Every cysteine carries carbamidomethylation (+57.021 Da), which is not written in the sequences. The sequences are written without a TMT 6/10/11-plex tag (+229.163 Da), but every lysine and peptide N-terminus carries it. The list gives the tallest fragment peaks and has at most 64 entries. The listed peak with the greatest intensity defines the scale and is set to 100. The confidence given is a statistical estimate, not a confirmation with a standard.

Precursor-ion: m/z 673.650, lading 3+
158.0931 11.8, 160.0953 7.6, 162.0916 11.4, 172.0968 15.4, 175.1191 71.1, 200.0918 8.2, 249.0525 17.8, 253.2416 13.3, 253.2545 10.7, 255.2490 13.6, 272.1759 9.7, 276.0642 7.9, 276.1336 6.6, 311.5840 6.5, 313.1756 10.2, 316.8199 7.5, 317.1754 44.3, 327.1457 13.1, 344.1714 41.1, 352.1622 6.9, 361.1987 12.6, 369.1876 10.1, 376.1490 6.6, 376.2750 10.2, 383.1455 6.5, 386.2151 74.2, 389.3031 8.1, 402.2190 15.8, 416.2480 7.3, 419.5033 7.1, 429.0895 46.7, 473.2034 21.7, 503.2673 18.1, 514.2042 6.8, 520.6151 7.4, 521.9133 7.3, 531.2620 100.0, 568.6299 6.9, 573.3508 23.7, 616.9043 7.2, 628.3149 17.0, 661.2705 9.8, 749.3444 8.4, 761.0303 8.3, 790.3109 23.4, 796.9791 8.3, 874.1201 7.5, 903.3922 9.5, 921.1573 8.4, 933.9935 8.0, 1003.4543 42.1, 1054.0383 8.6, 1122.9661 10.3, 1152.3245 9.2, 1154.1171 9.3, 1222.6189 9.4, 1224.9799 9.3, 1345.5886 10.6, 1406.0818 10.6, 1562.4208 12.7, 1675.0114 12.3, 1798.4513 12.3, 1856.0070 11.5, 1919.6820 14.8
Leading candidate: N[Deamidated]GEPPYDLIECDPNR (secure)
Calculated mass: 2017.9254 Da
Share of listed intensity explained: 42%
Backbone bonds with an ion: 9 of 14
Observed mass: 2017.928 Da
Residues whose order the peaks leave open: N1-G2, P5-D7, C11-D12, P13-N14
Fragment matches:
158.0931,y1-NH3
175.1191,y1
369.1876,y3-NH3
376.1490,PYD internal
386.2151,y3
402.2190,b2
473.2034,PPYD internal
503.2673,a3
531.2620,b3
628.3149,b4
661.2705,y5
790.3109,y6
903.3922,y7
1003.4543,b7

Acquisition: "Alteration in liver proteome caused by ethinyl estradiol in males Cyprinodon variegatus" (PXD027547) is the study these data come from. Species: Cyprinodon variegatus. The proteins were cleaved with trypsin. What were the spectra measured on? LTQ Orbitrap Elite.